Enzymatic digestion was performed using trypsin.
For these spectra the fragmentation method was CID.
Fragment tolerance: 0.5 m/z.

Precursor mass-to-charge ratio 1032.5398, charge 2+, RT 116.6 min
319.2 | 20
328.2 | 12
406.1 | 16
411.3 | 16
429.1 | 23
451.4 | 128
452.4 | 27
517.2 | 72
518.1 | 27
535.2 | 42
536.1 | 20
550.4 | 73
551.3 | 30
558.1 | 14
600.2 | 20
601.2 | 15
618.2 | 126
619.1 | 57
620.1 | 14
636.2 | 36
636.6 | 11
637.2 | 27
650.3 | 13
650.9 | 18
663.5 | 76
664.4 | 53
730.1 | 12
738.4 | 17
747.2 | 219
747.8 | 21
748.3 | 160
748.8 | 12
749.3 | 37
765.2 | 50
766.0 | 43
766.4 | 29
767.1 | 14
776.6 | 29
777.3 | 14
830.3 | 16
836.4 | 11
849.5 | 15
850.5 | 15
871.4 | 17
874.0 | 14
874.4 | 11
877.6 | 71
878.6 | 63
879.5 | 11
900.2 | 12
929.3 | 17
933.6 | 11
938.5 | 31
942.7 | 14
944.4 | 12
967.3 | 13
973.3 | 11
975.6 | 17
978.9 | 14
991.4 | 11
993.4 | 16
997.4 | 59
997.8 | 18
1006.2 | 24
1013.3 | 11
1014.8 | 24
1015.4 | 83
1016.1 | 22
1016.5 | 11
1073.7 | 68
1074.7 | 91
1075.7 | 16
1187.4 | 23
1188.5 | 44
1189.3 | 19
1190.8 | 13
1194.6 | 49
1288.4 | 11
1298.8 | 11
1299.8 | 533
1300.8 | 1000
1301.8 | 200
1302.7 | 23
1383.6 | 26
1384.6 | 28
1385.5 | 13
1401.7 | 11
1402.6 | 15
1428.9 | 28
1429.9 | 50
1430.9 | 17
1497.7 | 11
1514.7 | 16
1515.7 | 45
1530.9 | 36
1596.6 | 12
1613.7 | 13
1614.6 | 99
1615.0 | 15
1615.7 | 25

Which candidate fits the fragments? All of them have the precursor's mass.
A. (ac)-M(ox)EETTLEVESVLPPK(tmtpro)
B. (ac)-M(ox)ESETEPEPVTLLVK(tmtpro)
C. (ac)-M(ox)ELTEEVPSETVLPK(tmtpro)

B fits best. b and y ions that find a matching peak: 10 for A, 22 for B and 8 for C.

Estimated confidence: firm, 99%
Peak labels: b2 = 319.2; y1 = 451.4; y1 M+1 = 452.4; b4-H2O = 517.2; b4 = 535.2; b4 M+1 = 536.1; y2 = 550.4; y2 M+1 = 551.3; b5-H2O = 618.2; b5-H2O M+1 = 619.1; b5 = 636.2; y3 = 663.5; b6-H2O = 747.2; b6 = 765.2; y4 = 776.6; y5 = 877.6; y7 = 1073.7; b10 = 1187.4; y9 = 1299.8; b12-H2O = 1383.6; b12-NH3 = 1384.6; b12-NH3 M+1 = 1385.5; y10 = 1428.9